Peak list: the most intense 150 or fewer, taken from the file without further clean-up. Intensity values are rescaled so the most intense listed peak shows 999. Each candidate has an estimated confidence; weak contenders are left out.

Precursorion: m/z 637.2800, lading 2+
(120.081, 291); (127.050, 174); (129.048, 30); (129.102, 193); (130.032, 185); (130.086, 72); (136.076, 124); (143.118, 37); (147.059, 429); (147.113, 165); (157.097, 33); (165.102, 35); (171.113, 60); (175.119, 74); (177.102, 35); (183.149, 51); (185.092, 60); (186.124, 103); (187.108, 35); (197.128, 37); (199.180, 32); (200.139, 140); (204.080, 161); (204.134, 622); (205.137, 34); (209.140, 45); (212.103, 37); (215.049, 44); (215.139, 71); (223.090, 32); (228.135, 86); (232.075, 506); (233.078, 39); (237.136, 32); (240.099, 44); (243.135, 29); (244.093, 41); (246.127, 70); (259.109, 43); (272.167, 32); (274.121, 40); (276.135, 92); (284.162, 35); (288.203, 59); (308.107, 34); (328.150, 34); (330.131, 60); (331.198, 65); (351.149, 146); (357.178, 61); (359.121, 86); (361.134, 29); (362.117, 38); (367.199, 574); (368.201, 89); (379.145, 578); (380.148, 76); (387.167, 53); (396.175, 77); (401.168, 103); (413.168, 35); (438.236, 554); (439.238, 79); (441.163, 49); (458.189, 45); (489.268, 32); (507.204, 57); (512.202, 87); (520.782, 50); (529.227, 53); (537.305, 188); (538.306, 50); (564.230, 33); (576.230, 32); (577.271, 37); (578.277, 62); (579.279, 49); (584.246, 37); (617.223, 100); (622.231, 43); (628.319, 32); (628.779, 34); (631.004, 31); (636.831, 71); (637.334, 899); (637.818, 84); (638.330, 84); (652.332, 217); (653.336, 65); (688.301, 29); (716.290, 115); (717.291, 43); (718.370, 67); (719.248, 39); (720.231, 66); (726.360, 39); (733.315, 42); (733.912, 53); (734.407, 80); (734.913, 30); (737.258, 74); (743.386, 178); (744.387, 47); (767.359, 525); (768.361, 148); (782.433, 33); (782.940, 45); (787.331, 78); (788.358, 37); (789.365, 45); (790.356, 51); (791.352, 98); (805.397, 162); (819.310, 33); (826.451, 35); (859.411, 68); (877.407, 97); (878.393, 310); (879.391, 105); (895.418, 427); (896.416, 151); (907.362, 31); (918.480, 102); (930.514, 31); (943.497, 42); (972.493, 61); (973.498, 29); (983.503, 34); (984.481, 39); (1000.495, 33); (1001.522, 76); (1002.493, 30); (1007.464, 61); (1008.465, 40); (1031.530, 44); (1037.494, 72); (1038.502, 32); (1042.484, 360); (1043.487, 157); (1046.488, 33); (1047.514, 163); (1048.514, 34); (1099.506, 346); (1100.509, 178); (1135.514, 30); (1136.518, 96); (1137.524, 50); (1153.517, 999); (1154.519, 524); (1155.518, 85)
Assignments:
mz,ion
147.113,y1
204.134,y2
367.199,y3
438.236,y4
537.305,y5
652.332,y6
767.359,y7
895.418,y8
1042.484,y9
1099.506,y10
232.075,b2
379.145,b3
507.204,b4
622.231,b5
737.258,b6
907.362,b8
129.102,y1-H2O
130.086,y1-NH3
186.124,y2-H2O
187.108,y2-NH3
877.407,y8-H2O
878.393,y8-NH3
361.134,b3-H2O
719.248,b6-H2O
720.231,b6-NH3
147.059,a1
204.080,a2
351.149,a3
143.118,int(VA-CO)
171.113,int(VA)
244.093,int(QD)
276.135,int(FQ)
330.131,int(DDV)
359.121,int(QDD)
401.168,int(DDVA)
458.189,int(QDDV)
120.081,immonium F
136.076,immonium Y
205.137,y2 M+1
233.078,b2 M+1
368.201,y3 M+1
380.148,b3 M+1
439.238,y4 M+1
538.306,y5 M+1
653.336,y6 M+1
768.361,y7 M+1
879.391,y8-NH3 M+1
896.416,y8 M+1
1043.487,y9 M+1
1100.509,y10 M+1
Putative peptide: C(pam)GFQDDVAYGK, 0.90
Bond coverage: 10 of 10; From protein: Unconventional myosin-Id (MYO1D, O94832); Position in protein: 666-676; Taxon: Homo sapiens

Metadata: Species sampled: Homo sapiens. The proteins were cleaved with trypsin. Instrument used: Orbitrap Fusion Lumos. Fragmentation used: HCD.